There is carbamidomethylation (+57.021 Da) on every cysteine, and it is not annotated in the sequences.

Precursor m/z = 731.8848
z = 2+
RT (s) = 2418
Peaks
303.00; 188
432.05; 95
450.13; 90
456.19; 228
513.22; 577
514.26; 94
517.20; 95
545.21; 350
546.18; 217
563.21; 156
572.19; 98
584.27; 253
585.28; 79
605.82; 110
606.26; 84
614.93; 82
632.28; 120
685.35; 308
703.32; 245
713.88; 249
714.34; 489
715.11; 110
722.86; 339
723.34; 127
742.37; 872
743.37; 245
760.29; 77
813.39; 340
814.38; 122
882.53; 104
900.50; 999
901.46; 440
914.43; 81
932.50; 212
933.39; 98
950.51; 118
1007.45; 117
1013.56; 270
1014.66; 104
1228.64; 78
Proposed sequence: AYGGTISAGTAGPIAR, 0.50; or AYGGTLSAGTAGPIAR, 0.50
Observed mass: 1461.755 Da
Assigned peaks under the best match: 456.19 (y4), 513.22 (y5), 584.27 (y6), 685.35 (y7), 742.37 (y8), 813.39 (y9), 900.50 (y10), 1013.56 (y11), 1228.64 (y14), 614.93 (y14 2+), 450.13 (b5), 563.21 (b6), 950.51 (b11), 1007.45 (b12), 882.53 (y10-H2O), 605.82 (y14-H2O 2+), 432.05 (b5-H2O), 545.21 (b6-H2O), 632.28 (b7-H2O), 703.32 (b8-H2O), 760.29 (b9-H2O), 932.50 (b11-H2O), 722.86 (prec-H2O 2+), 514.26 (y5 isotope), 585.28 (y6 isotope), 743.37 (y8 isotope), 814.38 (y9 isotope), 901.46 (y10 isotope), 933.39 (b11-H2O isotope), 1014.66 (y11 isotope)

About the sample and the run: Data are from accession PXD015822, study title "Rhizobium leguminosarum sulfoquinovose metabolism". The sample is from Rhizobium cf. leguminosarum. Recorded for this sample: material: whole cell lysate; treatment: sulfoquinovose. The peptides come from proteins digested with trypsin. Run on LTQ Orbitrap Elite, fragmented with CID. Fragment m/z values are accurate only to about 0.5.